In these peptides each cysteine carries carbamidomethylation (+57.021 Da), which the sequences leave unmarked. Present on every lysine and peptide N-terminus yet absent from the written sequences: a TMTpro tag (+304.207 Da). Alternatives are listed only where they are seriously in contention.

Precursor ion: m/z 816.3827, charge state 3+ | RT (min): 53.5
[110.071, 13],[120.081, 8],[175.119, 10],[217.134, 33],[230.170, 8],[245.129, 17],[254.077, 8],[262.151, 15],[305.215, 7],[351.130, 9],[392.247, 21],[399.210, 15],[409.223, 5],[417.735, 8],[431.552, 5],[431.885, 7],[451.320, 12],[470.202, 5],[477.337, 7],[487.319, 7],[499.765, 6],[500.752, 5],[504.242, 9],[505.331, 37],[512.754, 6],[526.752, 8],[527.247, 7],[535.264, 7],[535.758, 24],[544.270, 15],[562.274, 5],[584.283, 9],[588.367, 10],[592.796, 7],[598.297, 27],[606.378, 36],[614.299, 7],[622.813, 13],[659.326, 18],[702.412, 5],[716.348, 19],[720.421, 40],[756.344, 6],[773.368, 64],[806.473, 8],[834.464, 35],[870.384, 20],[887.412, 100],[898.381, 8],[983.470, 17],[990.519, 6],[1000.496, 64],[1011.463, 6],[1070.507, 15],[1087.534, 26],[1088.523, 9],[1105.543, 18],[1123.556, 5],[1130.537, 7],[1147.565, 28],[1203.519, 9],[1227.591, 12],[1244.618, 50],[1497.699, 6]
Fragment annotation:
| m/z | ion |
|---|---|
| 175.12 | y1 |
| 262.15 | y2 |
| 399.21 | y3 |
| 562.27 | y4 |
| 659.33 | y5 |
| 716.35 | y6 |
| 773.37 | y7 |
| 887.41 | y8 |
| 1000.50 | y9 |
| 500.75 | y9^2+ |
| 1147.57 | y10 |
| 1244.62 | y11 |
| 622.81 | y11^2+ |
| 392.25 | b1 |
| 505.33 | b2 |
| 606.38 | b3 |
| 720.42 | b4 |
| 834.46 | b5 |
| 1203.52 | b8 |
| 756.34 | y7-NH3 |
| 870.38 | y8-NH3 |
| 983.47 | y9-NH3 |
| 1130.54 | y10-NH3 |
| 1227.59 | y11-NH3 |
| 614.30 | y11-NH3^2+ |
| 487.32 | b2-H2O |
| 588.37 | b3-H2O |
| 702.41 | b4-H2O |
| 990.52 | b7-H3PO4 |
| 1105.54 | b8-H3PO4 |
| 477.34 | a2 |
| 806.47 | a5 |
| 217.13 | internal PF-CO |
| 245.13 | internal PF |
| 110.07 | immonium H |
| 120.08 | immonium F |
| 305.22 | intact tag |
Plausible peptides:
* SITNNSS(ph)DPFLNGGPYHSR (confidence 0.60)
* SITNNS(ph)SDPFLNGGPYHSR (confidence 0.40)
Same sequence; the site is what is uncertain.

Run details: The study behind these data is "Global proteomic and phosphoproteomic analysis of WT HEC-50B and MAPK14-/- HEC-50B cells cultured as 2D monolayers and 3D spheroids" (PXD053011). Origin (species): Homo sapiens. Sample conditions: strain: HEC-50B; material: cells; time: 12 days culture; extract: phosphopeptides (Fe-NTA enrichment); mixed conditions: wild type and MAPK14 knockout, 2D monolayer and 3D spheroid; fraction: 4. The enzyme used for digestion was trypsin. MS/MS on Orbitrap Exploris 480, fragmentation by HCD.